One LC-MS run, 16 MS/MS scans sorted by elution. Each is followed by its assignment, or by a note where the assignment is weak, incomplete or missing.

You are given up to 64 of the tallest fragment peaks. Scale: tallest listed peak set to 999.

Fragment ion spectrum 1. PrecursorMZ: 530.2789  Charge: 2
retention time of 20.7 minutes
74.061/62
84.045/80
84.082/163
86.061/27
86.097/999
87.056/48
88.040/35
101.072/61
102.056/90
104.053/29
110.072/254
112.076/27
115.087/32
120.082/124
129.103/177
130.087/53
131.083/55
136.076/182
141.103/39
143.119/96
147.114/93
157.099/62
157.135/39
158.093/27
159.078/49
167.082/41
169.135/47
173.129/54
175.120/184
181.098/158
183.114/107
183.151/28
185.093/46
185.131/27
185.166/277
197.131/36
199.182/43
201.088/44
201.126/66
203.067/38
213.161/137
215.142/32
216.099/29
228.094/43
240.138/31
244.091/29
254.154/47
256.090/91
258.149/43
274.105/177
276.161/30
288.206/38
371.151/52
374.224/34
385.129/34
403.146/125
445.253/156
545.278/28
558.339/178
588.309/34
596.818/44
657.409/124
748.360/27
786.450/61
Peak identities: 84.045 = immonium E-H2O, 86.097 = immonium L/I, 88.040 = a1, 101.072 = immonium Q, 102.056 = immonium E, 158.093 = y1-NH3, 175.120 = y1, 203.067 = b2, 274.105 = b3, 403.146 = b4, 445.253 = y4, 558.339 = y5, 657.409 = y6, 786.450 = y7
First choice: [+27.9949]-SSAEVIAQAR
ID confidence: very likely
Elemental formula: C43H74N14O17
Explained intensity: 41%
Source protein: Dihydropyrimidinase-related protein 2 (DPYSL2, Q16555)
Location: 259-268
Taxon: Homo sapiens
Precursor neutral mass: 1058.543 Da

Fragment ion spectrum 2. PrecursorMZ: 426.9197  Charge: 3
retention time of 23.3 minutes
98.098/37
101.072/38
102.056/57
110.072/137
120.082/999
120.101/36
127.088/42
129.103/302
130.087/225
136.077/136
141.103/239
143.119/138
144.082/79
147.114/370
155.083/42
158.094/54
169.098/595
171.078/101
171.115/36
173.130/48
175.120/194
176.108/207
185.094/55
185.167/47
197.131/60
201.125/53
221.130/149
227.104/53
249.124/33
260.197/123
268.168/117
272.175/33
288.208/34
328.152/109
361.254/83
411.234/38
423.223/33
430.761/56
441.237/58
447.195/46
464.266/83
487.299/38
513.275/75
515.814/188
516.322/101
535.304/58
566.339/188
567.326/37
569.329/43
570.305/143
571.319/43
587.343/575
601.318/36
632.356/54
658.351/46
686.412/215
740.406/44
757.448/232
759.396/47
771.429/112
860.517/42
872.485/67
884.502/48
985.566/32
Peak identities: 102.056 = immonium E, 120.082 = immonium F, 129.103 = y1-H2O, 130.087 = y1-NH3, 147.114 = y1, 221.130 = a2, 249.124 = b2, 260.197 = y2, 430.761 = y7^2, 487.299 = y8^2, 515.814 = y9^2, 566.339 = y10^2, 860.517 = y7
First choice: FTGLSK[+14.0157]EELLK
ID confidence: toss-up
Runners-up: FTGLSKE[+14.0157]ELLK (long shot); FTGLSKEE[+14.0157]LLK (long shot)
Source protein: Amino acid transporter heavy chain SLC3A2 (SLC3A2, P08195)
Location: 161-171
Taxon: Homo sapiens
Precursor neutral mass: 1277.737 Da

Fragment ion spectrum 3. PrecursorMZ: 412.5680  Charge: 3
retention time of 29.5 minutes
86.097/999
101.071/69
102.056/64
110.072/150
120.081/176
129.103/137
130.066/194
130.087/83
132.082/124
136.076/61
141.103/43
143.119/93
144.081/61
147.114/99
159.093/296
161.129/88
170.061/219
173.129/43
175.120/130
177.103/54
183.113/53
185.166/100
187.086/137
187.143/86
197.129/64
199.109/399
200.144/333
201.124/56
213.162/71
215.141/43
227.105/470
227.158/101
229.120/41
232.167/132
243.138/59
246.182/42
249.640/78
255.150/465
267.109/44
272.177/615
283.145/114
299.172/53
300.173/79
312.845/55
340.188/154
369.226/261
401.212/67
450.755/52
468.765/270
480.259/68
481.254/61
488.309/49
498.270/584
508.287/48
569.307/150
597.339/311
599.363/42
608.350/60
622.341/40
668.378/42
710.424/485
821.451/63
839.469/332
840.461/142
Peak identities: no ion series assigned
First choice: no confident match
Precursor neutral mass: 1234.682 Da

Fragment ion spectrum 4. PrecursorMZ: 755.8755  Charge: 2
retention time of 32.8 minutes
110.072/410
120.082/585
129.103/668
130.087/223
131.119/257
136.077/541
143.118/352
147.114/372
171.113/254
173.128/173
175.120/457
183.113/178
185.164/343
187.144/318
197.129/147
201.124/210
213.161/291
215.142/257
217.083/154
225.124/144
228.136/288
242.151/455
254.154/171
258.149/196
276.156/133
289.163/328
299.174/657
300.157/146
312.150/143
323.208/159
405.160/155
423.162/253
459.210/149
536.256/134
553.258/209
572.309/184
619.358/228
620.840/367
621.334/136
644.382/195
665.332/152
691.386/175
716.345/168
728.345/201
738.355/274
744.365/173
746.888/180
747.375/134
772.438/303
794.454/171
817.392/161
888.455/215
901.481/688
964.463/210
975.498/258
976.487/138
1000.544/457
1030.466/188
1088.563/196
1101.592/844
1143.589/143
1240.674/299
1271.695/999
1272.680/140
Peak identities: no ion series assigned
First choice: not identified
Precursor neutral mass: 1509.736 Da

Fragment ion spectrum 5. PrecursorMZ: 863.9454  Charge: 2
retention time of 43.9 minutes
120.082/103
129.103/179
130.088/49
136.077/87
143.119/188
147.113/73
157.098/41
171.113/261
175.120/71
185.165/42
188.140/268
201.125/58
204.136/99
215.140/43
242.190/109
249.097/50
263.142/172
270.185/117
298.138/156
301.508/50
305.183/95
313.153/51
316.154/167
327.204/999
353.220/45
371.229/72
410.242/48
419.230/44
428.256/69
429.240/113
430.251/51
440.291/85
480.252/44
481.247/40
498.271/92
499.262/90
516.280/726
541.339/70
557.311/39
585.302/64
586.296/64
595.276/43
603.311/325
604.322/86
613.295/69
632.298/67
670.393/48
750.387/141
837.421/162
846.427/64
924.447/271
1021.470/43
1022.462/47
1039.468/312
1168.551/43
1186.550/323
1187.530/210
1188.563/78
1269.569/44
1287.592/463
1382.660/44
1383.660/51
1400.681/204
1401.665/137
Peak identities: 120.082 = immonium F, 129.103 = y1-H2O, 130.088 = y1-NH3, 143.119 = a2, 147.113 = y1, 171.113 = b2, 204.136 = y2, 215.140 = int. LT, 305.183 = y3, 313.153 = int. PNT, 327.204 = b3, 353.220 = int. K[+27.9949]LT-H2O, 371.229 = int. K[+27.9949]LT, 419.230 = y4, 440.291 = b4, 480.252 = b9-H2O^2, 498.271 = y5-H2O, 499.262 = y5-NH3, 516.280 = y5, 541.339 = b5, 585.302 = y6-H2O, 586.296 = y6-NH3, 603.311 = y6, 670.393 = b6-H2O, 750.387 = y7, 837.421 = y8, 924.447 = y9, 1021.470 = y10-H2O, 1022.462 = y10-NH3, 1039.468 = y10, 1168.551 = y11-H2O, 1186.550 = y11, 1269.569 = y12-H2O, 1287.592 = y12, 1382.660 = y13-H2O, 1383.660 = y13-NH3, 1400.681 = y13
First choice: GLK[+27.9949]LTFDSSFSPNTGK
ID confidence: very likely
Elemental formula: C77H119N19O26
Explained intensity: 71%
Source protein: Non-selective voltage-gated ion channel VDAC1 (VDAC1, P21796)
Location: 94-109
Taxon: Homo sapiens
Precursor neutral mass: 1725.876 Da

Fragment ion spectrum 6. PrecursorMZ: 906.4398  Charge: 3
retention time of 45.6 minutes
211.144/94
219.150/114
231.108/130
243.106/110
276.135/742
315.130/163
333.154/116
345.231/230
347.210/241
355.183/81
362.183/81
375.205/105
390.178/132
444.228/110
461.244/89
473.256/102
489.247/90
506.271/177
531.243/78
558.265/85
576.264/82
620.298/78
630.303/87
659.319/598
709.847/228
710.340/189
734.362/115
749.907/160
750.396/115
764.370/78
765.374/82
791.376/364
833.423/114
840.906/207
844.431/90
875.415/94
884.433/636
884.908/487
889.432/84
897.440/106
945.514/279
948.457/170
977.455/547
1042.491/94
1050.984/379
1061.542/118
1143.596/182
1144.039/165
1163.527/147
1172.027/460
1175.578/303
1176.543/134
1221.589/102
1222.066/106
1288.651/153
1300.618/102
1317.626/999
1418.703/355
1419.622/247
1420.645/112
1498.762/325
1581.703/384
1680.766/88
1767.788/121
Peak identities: 276.135 = b3, 333.154 = int. GQF, 345.231 = y3, 347.210 = a4, 375.205 = b4, 390.178 = int. GGQF, 461.244 = int. VYTP, 473.256 = y8^2, 489.247 = b6, 659.319 = y11^2, 709.847 = y12^2, 764.370 = b8, 791.376 = y13^2, 840.906 = y14^2, 875.415 = y15-H2O^2, 884.433 = y15^2, 945.514 = y8, 977.455 = y16^2, 1042.491 = y17-NH3^2, 1050.984 = y17^2, 1163.527 = y20-NH3^2, 1172.027 = y20^2, 1221.589 = y21^2, 1300.618 = y11-NH3, 1317.626 = y11, 1581.703 = y13
First choice: AGFVGGQFWSVYTPC[+57.0215]DTQNK[+14.0157]DAVR
ID confidence: likely
Runners-up: AGFVGGQFWSVYTPC[+57.0215]DTQNKD[+14.0157]AVR (long shot)
Source protein: Dipeptidase 1 (DPEP1, P16444)
Location: 73-96
Taxon: Homo sapiens
Precursor neutral mass: 2716.298 Da

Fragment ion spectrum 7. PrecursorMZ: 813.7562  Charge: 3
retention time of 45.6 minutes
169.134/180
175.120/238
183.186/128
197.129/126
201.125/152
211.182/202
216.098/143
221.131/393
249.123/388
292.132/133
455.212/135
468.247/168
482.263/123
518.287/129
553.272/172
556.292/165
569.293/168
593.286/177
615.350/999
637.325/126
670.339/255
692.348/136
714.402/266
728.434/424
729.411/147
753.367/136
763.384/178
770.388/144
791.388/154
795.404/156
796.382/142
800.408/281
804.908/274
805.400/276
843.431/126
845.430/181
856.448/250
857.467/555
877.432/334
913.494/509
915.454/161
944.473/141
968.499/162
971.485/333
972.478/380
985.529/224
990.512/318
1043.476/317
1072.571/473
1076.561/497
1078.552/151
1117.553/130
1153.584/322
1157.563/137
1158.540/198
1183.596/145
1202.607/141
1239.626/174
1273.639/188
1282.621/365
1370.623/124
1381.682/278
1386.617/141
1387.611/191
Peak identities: no ion series assigned
First choice: no reliable match
Precursor neutral mass: 2438.247 Da

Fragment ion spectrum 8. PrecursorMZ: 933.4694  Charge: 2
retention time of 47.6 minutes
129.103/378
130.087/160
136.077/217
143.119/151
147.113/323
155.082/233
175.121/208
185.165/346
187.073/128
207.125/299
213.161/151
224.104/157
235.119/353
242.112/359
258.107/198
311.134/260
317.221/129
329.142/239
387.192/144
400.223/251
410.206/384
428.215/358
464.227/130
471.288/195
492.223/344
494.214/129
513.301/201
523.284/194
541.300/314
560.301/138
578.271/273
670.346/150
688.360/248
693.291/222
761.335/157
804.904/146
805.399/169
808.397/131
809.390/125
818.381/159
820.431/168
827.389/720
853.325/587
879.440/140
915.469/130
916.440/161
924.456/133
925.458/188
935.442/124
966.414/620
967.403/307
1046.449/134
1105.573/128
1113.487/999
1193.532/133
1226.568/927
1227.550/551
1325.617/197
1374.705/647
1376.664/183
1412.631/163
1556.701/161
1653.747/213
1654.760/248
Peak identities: 129.103 = y1-H2O, 130.087 = y1-NH3, 147.113 = y1, 187.073 = b2, 258.107 = b3, 317.221 = y3, 464.227 = a5, 492.223 = b5, 560.301 = y5, 761.335 = b8, 804.904 = y15^2, 805.399 = y15^2 iso1, 924.456 = prec-H2O^2, 1046.449 = b11, 1105.573 = y10, 1193.532 = b12, 1374.705 = y13
First choice: [+27.9949]-SAAPHPGDIGDFINEGLK
ID confidence: toss-up
Runners-up: S[+27.9949]AAPHPGDIGDFINEGLK (long shot)
Precursor neutral mass: 1864.924 Da

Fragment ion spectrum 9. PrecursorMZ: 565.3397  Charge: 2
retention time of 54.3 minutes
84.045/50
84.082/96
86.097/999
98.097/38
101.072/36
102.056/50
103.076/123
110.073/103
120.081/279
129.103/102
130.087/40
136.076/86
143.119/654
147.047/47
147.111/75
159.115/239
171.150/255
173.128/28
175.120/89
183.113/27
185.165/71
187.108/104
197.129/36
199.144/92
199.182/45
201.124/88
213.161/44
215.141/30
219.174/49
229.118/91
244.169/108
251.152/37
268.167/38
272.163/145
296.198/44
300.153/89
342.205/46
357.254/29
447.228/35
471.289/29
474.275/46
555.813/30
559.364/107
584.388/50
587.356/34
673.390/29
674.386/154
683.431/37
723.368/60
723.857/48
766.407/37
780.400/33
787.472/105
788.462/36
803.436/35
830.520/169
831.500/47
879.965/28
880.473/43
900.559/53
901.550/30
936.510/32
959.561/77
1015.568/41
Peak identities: 84.045 = immonium E-H2O, 84.082 = immonium K-NH3, 86.097 = immonium L/I, 102.056 = immonium E, 120.081 = immonium F, 129.103 = y1-H2O, 130.087 = y1-NH3, 143.119 = a1, 147.111 = y1, 185.165 = int. VL-CO, 213.161 = int. VL, 244.169 = y2, 272.163 = a2, 300.153 = b2, 357.254 = y3, 447.228 = b3, 471.289 = y4, 474.275 = int. FVLN, 584.388 = y5, 830.520 = y7, 959.561 = y8
First choice: [+57.0215]-IEFVLNLPK
ID confidence: likely
Precursor neutral mass: 1128.665 Da

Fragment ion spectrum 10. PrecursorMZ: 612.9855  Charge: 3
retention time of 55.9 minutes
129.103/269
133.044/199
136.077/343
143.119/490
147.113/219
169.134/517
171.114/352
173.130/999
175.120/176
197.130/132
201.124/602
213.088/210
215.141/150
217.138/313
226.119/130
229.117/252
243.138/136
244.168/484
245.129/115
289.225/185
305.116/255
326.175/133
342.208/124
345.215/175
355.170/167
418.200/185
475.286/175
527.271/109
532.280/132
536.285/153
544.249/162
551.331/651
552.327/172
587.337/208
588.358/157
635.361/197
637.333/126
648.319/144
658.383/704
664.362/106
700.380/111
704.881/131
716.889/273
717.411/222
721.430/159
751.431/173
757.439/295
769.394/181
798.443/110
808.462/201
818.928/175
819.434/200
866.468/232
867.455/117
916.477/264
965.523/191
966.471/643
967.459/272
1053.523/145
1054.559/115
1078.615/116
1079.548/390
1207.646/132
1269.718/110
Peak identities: 129.103 = y1-H2O, 133.044 = immonium C(cam), 136.077 = immonium Y, 147.113 = y1, 217.138 = a2, 245.129 = b2, 289.225 = y2, 475.286 = y4, 716.889 = y12^2, 751.431 = y6, 866.468 = y7, 965.523 = y8, 1078.615 = y9, 1207.646 = y10
First choice: LMC[+57.0215]PQEIVDYIADK[+14.0157]K
ID confidence: likely
Precursor neutral mass: 1835.935 Da

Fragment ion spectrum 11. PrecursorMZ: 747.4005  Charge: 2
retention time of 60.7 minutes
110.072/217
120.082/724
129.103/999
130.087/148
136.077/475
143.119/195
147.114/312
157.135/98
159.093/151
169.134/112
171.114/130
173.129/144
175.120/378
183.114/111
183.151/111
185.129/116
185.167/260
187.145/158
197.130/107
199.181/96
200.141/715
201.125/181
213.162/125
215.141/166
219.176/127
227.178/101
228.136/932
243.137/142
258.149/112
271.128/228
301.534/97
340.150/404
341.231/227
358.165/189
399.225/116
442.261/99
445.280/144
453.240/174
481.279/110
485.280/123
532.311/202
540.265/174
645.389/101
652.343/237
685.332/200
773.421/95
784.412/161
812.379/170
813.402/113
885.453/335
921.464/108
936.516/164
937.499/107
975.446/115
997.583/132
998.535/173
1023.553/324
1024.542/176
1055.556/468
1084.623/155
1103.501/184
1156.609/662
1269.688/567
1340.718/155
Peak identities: 129.103 = y1-H2O, 130.087 = y1-NH3, 136.077 = immonium Y, 147.114 = y1, 243.137 = a2, 258.149 = y2-NH3, 271.128 = b2, 340.150 = b3-H2O, 358.165 = b3, 445.280 = y4, 453.240 = b4-H2O, 532.311 = y5, 540.265 = b5-H2O, 645.389 = y6, 936.516 = y8, 1023.553 = y9
First choice: [+27.9949]-LESLSYQLSGLQK
ID confidence: very likely
Elemental formula: C66H108N16O23
Explained intensity: 29%
Source protein: Lamin-B2 (LMNB2, Q03252)
Location: 314-326
Taxon: Homo sapiens
Precursor neutral mass: 1492.786 Da

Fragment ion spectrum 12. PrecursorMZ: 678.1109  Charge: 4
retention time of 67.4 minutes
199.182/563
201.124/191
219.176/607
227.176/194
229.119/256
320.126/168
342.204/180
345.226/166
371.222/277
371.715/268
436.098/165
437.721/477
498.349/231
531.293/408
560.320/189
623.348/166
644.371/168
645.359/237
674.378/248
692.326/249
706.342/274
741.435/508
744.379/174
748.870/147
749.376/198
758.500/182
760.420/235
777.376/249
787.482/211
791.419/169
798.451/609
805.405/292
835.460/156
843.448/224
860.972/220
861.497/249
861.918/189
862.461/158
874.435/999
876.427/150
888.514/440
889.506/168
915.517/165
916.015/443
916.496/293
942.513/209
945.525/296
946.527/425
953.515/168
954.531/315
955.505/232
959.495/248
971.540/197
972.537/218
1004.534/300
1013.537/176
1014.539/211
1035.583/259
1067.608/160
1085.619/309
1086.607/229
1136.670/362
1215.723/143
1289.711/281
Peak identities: no ion series assigned
First choice: not identified
Precursor neutral mass: 2708.414 Da

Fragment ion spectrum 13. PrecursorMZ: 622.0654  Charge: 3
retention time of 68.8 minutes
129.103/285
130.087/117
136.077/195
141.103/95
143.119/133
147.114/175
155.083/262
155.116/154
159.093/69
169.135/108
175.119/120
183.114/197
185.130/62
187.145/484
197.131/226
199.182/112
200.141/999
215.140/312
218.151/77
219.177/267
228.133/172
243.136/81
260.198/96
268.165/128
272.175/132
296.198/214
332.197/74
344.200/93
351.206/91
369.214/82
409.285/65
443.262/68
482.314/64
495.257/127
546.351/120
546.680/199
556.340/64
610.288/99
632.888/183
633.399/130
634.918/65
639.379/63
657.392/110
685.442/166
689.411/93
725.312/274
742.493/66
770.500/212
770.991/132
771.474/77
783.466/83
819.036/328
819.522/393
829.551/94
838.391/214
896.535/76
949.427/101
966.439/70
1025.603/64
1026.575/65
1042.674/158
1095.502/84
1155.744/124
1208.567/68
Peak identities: 129.103 = y1-H2O, 130.087 = y1-NH3, 147.114 = y1, 187.145 = y3^2, 200.141 = a2, 228.133 = b2, 260.198 = y2, 268.165 = int. IPG, 369.214 = int. PGIT, 443.262 = int. NVSK[+14.0157], 546.351 = y15^3, 546.680 = y15^3 iso1, 632.888 = b12^2, 634.918 = y11^2, 685.442 = y12^2, 770.500 = y14^2, 819.036 = y15^2, 829.551 = y7, 1042.674 = y9, 1155.744 = y10
First choice: NIPGITLLNVSK[+14.0157]LNILK
ID confidence: very likely
Elemental formula: C86H154N22O23
Explained intensity: 43%
Source protein: Large ribosomal subunit protein uL4 (RPL4, P36578)
Location: 223-239
Taxon: Homo sapiens
Precursor neutral mass: 1863.174 Da

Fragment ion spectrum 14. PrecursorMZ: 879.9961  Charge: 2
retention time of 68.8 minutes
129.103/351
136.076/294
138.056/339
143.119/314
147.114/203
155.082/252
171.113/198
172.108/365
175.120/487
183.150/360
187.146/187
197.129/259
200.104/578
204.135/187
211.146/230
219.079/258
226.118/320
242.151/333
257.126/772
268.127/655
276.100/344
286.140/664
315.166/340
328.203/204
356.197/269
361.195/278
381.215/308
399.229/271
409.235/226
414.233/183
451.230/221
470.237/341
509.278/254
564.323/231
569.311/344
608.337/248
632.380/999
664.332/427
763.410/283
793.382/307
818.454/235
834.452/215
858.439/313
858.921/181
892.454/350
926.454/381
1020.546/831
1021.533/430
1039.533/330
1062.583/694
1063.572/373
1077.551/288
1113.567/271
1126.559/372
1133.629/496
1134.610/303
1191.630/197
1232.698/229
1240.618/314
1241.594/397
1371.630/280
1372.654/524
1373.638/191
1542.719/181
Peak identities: 129.103 = y1-H2O, 147.114 = y1, 204.135 = y2, 286.140 = b2, 381.215 = b3-H2O, 399.229 = b3, 509.278 = b4-H2O, 664.332 = y6, 763.410 = y7, 1020.546 = y10, 1133.629 = y11, 1232.698 = y12
First choice: EK[+27.9949]IQVLGSLVSLEMGK
ID confidence: likely
Runners-up: [+27.9949]-EKIQVLGSLVSLEMGK (long shot)
Source protein: Alpha-aminoadipic semialdehyde dehydrogenase (ALDH7A1, P49419)
Location: 123-138
Taxon: Homo sapiens
Precursor neutral mass: 1757.978 Da

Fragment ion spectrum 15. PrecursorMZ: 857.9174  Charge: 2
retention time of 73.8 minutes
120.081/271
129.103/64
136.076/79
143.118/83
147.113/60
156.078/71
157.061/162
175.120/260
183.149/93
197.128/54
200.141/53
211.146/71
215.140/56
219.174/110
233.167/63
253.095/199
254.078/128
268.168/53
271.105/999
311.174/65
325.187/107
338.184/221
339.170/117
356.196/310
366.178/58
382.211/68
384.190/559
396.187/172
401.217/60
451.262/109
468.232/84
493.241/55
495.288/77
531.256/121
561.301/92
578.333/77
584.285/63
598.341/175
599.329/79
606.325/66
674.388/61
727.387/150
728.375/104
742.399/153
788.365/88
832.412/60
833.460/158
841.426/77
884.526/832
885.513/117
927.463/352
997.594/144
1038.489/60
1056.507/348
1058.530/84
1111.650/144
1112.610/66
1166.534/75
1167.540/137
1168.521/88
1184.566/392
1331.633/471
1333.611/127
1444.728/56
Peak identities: 120.081 = immonium F, 136.076 = immonium Y, 157.061 = b1, 175.120 = y1, 253.095 = b2-H2O, 254.078 = b2-NH3, 271.105 = b2, 338.184 = y2, 356.196 = a3, 366.178 = b3-H2O, 384.190 = b3, 451.262 = y3, 531.256 = b4, 598.341 = y4, 727.387 = y5, 788.365 = b6, 927.463 = y7, 1038.489 = y8-H2O, 1056.507 = y8, 1167.540 = y9-NH3, 1184.566 = y9, 1331.633 = y10, 1444.728 = y11
First choice: [+27.9949]-QNLFQEAEEFLYR
ID confidence: very likely
Elemental formula: C78H111N19O25
Explained intensity: 57%
Source protein: Proteasome activator complex subunit 2 (PSME2, Q9UL46)
Location: 22-34
Taxon: Homo sapiens
Precursor neutral mass: 1713.820 Da

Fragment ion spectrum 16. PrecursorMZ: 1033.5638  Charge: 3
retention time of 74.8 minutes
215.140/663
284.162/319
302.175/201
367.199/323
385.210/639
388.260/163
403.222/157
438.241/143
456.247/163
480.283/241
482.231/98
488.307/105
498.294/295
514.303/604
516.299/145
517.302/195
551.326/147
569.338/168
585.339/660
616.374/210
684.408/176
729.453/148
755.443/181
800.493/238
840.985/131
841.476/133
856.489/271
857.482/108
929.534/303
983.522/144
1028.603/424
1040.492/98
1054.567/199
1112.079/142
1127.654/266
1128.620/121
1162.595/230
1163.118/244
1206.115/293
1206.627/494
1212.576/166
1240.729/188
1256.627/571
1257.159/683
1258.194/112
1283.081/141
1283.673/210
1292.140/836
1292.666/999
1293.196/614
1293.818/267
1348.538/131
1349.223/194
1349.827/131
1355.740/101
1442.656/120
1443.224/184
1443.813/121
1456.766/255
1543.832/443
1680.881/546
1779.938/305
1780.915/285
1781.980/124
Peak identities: 215.140 = b2, 284.162 = b3-H2O, 302.175 = b3, 385.210 = b4-H2O, 388.260 = y3, 403.222 = b4, 456.247 = int. IVEN, 488.307 = a5, 498.294 = b5-H2O, 516.299 = b5, 517.302 = y4, 569.338 = b6-H2O, 616.374 = y5, 729.453 = y6, 800.493 = y7, 929.534 = y8, 1028.603 = y9, 1054.567 = y20^2, 1112.079 = y21^2, 1127.654 = y10, 1206.115 = y23^2, 1206.627 = y23^2 iso1, 1240.729 = y11, 1283.673 = y25-NH3^2, 1543.832 = y14
First choice: TLSTIATSTDAASVVHSTDLVVEAIVENLK[+14.0157]
ID confidence: likely
Runners-up: TLSTIATSTDAASVVHSTDLVVEAIVE[+14.0157]NLK (long shot)
Precursor neutral mass: 3097.670 Da

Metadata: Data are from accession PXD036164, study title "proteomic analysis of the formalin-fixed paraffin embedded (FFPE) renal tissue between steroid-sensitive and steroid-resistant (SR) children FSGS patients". Sample from Homo sapiens. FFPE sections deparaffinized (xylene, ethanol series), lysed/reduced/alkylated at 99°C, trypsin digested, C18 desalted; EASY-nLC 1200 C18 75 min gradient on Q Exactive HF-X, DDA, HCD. Sample details: material: kidney biopsy, formalin-fixed paraffin-embedded; clinical group: focal segmental glomerulosclerosis (children). The sample was digested using trypsin. The technique used to fragment the peptides was HCD.